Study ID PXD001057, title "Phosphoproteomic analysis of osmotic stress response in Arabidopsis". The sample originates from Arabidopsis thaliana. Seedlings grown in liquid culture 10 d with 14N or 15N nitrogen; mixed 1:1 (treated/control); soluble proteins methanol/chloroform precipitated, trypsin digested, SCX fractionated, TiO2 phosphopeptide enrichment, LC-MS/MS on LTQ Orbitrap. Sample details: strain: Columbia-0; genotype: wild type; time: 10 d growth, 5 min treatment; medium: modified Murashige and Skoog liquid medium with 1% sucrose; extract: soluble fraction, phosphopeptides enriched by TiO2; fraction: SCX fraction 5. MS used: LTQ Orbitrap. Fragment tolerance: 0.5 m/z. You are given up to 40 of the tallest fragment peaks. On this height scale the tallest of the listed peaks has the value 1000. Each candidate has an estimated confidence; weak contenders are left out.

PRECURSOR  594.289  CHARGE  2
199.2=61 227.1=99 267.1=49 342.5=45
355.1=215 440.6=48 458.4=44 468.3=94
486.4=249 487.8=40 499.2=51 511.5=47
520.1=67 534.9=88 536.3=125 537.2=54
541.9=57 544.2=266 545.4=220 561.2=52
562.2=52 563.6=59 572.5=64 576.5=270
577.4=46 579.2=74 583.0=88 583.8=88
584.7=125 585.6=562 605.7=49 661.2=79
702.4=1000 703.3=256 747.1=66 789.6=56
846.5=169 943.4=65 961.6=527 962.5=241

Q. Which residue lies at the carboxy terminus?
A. Lysine [K].

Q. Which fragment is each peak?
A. 702.4: y6 | 789.6: y7 +S | 961.6: y9 +DG | 342.5: b3 +IID | 486.4: b5 +GS | 468.3: b5-H2O | 199.2: a2 | 458.4: a5 | 227.1: b2 or y2-NH3 | 846.5: y8 or b9-H3PO4 | 585.6: precursor-H2O++ | 703.3: y6 M+1 | 962.5: y9 M+1

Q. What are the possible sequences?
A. IIDGSPPPS(ph)PK
Probability correct: 99%
Also possible: -

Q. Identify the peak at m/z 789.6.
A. m/z 789.6 represents y7, namely the last 7 residues (SPPPSPK), charge 1+.